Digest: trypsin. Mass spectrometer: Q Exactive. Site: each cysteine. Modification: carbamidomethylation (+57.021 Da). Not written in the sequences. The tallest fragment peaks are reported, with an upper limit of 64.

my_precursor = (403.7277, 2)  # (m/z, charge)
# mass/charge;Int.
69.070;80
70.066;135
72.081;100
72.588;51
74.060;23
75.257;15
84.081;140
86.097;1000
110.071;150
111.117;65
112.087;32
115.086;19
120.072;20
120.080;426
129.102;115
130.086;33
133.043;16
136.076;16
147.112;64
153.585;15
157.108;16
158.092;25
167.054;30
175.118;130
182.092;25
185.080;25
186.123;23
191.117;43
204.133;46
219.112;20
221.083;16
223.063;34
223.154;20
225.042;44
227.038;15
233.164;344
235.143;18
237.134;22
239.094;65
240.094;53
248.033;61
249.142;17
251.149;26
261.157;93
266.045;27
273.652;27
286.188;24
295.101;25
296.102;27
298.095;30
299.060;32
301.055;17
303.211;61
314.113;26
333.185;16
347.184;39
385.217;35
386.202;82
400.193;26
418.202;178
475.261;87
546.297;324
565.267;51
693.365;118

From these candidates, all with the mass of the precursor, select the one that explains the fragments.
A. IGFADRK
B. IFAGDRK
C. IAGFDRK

The answer is B, IFAGDRK. The b and y ions that match come to 4 for A, 8 for B and 4 for C.

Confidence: fairly high
Annotation: 84.081 -> imm K-17, 86.097 -> imm L/I, 112.087 -> imm R-17, 120.080 -> imm F, 129.102 -> y1-18, 130.086 -> y1-17, 147.112 -> y1, 191.117 -> internal FA-28, 219.112 -> internal FA, 233.164 -> a2, 261.157 -> b2, 273.652 -> y5^2, 286.188 -> y2-17, 303.211 -> y2, 347.184 -> y6^2, 400.193 -> internal AGDR, 475.261 -> y4, 546.297 -> y5, 693.365 -> y6